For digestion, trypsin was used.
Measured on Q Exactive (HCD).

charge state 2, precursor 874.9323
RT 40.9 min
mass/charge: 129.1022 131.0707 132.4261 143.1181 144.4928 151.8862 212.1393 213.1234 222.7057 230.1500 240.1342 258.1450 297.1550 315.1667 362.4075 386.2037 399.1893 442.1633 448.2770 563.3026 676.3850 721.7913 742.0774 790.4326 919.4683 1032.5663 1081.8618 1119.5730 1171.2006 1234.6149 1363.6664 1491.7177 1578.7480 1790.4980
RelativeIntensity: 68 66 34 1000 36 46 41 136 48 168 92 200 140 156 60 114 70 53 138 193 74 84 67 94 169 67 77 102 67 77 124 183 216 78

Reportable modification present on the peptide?
Yes; carbamidomethylation on the N-terminus.

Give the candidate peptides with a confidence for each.
[Carbamidomethyl]-ISGAEDSIENIDTTVK (fairly confident)

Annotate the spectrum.
129.10 y1-H2O; 143.12 a1; 230.15 a2; 240.13 b2-H2O; 258.15 b2; 297.16 b3-H2O; 315.17 b3; 386.20 b4; 448.28 y4; 563.30 y5; 676.39 y6; 790.43 y7; 919.47 y8; 1032.57 y9; 1234.61 y11; 1363.67 y12; 1491.72 y14; 1578.75 y15

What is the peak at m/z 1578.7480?
That's y15 at m/z 1578.7480, in other words the last 15 residues (SGAEDSIENIDTTVK), charge 1+.

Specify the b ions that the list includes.
b2, b3 and b4.